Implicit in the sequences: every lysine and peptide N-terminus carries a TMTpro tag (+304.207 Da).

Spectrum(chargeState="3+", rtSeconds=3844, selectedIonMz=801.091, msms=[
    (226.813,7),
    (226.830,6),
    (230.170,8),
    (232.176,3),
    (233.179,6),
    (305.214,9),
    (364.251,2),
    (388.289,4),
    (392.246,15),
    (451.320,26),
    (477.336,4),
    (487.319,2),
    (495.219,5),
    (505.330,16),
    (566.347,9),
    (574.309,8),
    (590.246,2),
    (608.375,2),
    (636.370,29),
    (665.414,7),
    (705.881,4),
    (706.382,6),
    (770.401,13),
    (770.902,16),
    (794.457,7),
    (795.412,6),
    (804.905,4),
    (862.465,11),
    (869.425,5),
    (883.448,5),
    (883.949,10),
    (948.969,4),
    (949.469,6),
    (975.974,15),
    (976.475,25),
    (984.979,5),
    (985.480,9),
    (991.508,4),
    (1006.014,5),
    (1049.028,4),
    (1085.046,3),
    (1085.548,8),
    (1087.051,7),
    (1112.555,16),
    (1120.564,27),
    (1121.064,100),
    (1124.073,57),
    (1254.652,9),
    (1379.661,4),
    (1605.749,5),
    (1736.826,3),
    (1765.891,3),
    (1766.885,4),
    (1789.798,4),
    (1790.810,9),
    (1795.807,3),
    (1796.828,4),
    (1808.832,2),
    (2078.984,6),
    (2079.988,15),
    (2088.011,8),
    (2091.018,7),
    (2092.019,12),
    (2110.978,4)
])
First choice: SIMPEERPSFEEVDK
Reliability: confident
Chemical formula: C93[13C]14H171N21[15N]4O34S
Theoretical neutral mass: 2400.2492 Da
Intensity explained: 43%
Bonds covered: 10 of 14
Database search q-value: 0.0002
Fragment ions:
* 305.214 = whole tag
* 364.251 = a1
* 392.246 = b1
* 451.320 = y1
* 477.336 = a2
* 487.319 = b2-H2O
* 505.330 = b2
* 566.347 = y2
* 574.309 = b7++
* 590.246 = int(PSFEE)
* 608.375 = a3
* 636.370 = b3
* 665.414 = y3
* 705.881 = y9++
* 706.382 = y9++ isotope
* 770.401 = y10++
* 770.902 = y10++ isotope
* 794.457 = y4
* 795.412 = precursor-NH3+++
* 862.465 = b5
* 883.448 = y12++
* 883.949 = y12++ isotope
* 948.969 = y13++
* 949.469 = y13++ isotope
* 975.974 = b14++
* 976.475 = b14++ isotope
* 991.508 = b6
* 1254.652 = y8
* 1765.891 = y12
* 1766.885 = y12 isotope

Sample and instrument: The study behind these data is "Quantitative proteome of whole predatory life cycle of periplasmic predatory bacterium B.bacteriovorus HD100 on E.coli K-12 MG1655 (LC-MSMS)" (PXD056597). The sample is from Bdellovibrio bacteriovorus HD100. Recorded for this sample: strain: HD100 and K-12 MG1655; material: cell pellet; genotype: wild type; medium: Ca/HEPES buffer. The protease used was trypsin. Acquisition instrument: Orbitrap Fusion Lumos.